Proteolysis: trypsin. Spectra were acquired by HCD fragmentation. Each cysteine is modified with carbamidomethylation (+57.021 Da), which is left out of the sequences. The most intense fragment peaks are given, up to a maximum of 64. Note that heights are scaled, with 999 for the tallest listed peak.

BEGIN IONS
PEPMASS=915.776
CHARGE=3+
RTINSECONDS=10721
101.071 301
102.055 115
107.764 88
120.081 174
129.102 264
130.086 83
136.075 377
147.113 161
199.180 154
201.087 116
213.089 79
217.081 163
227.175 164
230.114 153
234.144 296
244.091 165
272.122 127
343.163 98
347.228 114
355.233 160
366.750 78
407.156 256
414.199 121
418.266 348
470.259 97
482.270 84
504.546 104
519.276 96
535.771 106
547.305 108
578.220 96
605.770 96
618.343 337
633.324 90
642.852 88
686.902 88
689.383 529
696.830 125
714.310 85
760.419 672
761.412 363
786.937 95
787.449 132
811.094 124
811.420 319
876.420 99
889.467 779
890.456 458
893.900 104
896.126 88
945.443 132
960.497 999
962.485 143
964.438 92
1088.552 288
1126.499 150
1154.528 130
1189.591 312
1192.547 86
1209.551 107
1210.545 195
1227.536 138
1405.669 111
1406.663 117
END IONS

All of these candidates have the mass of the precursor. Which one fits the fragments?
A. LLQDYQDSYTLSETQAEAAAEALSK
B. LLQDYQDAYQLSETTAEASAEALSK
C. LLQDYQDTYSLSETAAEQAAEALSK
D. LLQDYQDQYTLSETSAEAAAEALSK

The peptide is LLQDYQDSYTLSETQAEAAAEALSK (A).

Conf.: 99%
Peak identities:
ion	m/z
y(10)	960.497
y(9)	889.467
y(8)	760.419
y(7)	689.383
imm. Y	136.075
y(4)	418.266
y(6)	618.343
y(12)	1189.591
imm. Q	101.071
y(2)	234.144
y(11)	1088.552
y(1)-H2O	129.102
QDY internal	407.156
b(10)-NH3	1210.545
QD internal	244.091
b(2)	227.175
SE internal	217.081
y(1)	147.113
b(3)	355.233
a(2)	199.180
TQ internal	230.114
b(9)	1126.499
b(10)	1227.536
b(8)-H2O	945.443
AEA internal	272.122
y(14) 13C	1406.663
AE internal	201.087
imm. E	102.055
y(3)	347.228
y(14)	1405.669
y(5)	547.305
b(10)-H2O	1209.551
y(11)-H2O^2	535.771
b(7)	876.420
AEAA internal	343.163
b(4)	470.259
b(5)	633.324
y(1)-NH3	130.086